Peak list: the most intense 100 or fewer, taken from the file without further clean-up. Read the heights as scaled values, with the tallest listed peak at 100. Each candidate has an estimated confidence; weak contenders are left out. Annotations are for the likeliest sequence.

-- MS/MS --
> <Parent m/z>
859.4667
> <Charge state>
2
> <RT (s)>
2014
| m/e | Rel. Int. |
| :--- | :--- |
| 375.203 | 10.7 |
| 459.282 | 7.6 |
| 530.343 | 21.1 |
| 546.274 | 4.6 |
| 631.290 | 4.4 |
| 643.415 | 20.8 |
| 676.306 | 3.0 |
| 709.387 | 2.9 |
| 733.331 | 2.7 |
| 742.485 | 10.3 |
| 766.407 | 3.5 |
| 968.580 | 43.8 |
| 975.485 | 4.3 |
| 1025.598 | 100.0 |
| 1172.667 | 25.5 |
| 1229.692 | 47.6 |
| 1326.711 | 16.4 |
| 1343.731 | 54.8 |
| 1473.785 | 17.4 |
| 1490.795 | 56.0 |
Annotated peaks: y6+ (643.42), y7+ (742.49), y9+ (968.58), y10+ (1025.60), y11+ (1172.67), y12+ (1229.69), y13+ (1343.73), y14+ (1490.80), b3+ (375.20), y13-NH3+ (1326.71), y14-NH3+ (1473.79), b6-NH3+ (676.31), b7-NH3+ (733.33)
Proposed sequence: NIFNGFGPEVIAQALK
Certainty: 0.99
Modified residues: none
Explained intensity: 89%
Stretches of unproven order: N1-I2, P8-E9, I11-K16

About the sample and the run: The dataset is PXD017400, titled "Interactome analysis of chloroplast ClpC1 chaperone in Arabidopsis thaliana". Taxon: Arabidopsis thaliana. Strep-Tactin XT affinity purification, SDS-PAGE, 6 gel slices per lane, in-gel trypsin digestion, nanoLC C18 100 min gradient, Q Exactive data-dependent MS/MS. Sample details: material: rosette leaf, StrepTactin affinity eluate. The digest was prepared with trypsin. Instrument used: Q Exactive.